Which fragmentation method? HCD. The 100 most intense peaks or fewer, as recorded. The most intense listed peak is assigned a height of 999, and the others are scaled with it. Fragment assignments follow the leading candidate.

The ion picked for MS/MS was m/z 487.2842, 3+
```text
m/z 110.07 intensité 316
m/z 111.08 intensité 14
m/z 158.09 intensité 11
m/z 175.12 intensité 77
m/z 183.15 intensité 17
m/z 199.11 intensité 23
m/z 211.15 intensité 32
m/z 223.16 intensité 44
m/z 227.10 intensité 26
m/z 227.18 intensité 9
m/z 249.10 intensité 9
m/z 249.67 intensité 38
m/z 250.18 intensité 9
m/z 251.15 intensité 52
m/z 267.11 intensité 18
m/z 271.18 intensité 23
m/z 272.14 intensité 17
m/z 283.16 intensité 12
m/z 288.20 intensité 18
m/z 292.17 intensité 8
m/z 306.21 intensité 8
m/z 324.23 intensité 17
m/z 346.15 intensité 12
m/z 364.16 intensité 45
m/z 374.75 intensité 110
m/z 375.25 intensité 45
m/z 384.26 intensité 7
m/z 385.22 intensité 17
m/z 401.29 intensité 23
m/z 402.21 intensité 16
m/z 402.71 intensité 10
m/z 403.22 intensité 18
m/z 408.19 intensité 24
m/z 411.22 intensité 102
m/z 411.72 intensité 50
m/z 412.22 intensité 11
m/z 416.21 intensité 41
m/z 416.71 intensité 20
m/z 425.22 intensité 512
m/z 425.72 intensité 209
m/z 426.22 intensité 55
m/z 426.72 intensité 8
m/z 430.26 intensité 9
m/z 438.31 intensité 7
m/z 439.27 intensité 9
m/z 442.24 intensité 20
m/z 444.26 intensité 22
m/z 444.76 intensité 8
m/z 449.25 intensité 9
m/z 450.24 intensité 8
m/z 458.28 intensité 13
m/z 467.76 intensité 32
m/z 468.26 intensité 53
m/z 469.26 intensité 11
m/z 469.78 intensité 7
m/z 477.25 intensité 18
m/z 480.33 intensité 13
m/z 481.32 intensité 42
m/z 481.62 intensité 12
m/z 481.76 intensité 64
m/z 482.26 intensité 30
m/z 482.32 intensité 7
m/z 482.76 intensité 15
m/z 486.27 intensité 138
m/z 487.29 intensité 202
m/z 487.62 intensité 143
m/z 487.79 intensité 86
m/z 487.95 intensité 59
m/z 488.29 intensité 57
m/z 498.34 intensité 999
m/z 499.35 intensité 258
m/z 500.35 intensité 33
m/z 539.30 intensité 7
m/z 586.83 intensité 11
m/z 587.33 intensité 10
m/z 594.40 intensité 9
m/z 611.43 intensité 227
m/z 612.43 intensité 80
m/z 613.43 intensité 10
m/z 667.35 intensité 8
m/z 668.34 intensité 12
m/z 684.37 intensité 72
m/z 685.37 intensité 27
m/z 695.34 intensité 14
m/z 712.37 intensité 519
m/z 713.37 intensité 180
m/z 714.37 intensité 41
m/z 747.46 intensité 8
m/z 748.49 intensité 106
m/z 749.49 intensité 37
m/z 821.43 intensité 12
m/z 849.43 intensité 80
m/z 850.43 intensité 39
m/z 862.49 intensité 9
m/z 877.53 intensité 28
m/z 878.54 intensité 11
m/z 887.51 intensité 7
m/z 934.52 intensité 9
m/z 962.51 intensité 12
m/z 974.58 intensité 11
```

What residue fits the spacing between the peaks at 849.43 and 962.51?
Gap of 113.08 observed, consistent with residue mass 113.08 for leucine or isoleucine (L/I).

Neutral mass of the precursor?
By the relation M = (m/z − 1.00728) × 3, M is 1458.831 Da.

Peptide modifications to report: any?
Modifications to report: none.

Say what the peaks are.
y1 +R = 175.12, y2 +L = 288.20, y3 +L = 401.29, y4 +P = 498.34, y4++ = 249.67, y5 +L = 611.43, y5++ = 306.21, y6 +H = 748.49, y6++ = 374.75, y7 +E = 877.53, y7++ = 439.27, y8 +P = 974.58, b2 +RD = 272.14, b3 +L = 385.22, b5++ +TP = 292.17, b6 +E = 712.37, b7 +H = 849.43, b7++ = 425.22, b8 +L = 962.51, b8++ = 481.76, b10++ +PL = 586.83, y1-NH3 = 158.09, y2-NH3 = 271.18, y3-NH3 = 384.26, y4-H2O = 480.33, y4-NH3 = 481.32, y5-NH3 = 594.40, y7-H2O++ = 430.26, b4-H2O = 468.26, b5-H2O++ = 283.16, b6-NH3 = 695.34, b7-H2O++ = 416.21, a6 = 684.37, a7 = 821.43, a8 = 934.52, prec-NH3+++ = 481.62, prec+++ = 487.29, int. LP-CO = 183.15, int. TP = 199.11, int. LP = 211.15, int. HL-CO = 223.16, int. PE = 227.10, int. LL = 227.18, int. EH-H2O = 249.10, int. HL = 251.15, int. EH = 267.11, int. LPL = 324.23, int. PEH-H2O = 346.15, int. PEH = 364.16, int. PEHL = 477.25, H immonium = 110.07, H immonium iso1 = 111.08, y4++ iso1 = 250.18, y6++ iso1 = 375.25, b7++ iso1 = 425.72, b7++ iso2 = 426.22, b7++ iso3 = 426.72, b8++ iso1 = 482.26, b8++ iso2 = 482.76, prec+++ iso1 = 487.62, prec+++ iso2 = 487.95, y4 iso1 = 499.35, y4 iso2 = 500.35, b10++ iso1 = 587.33, y5 iso1 = 612.43, y5 iso2 = 613.43, a6 iso1 = 685.37, b6 iso1 = 713.37, b6 iso2 = 714.37, y6 iso1 = 749.49, b7 iso1 = 850.43, y7 iso1 = 878.54

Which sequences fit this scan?
RDLTPEHLPLLR, probability 99%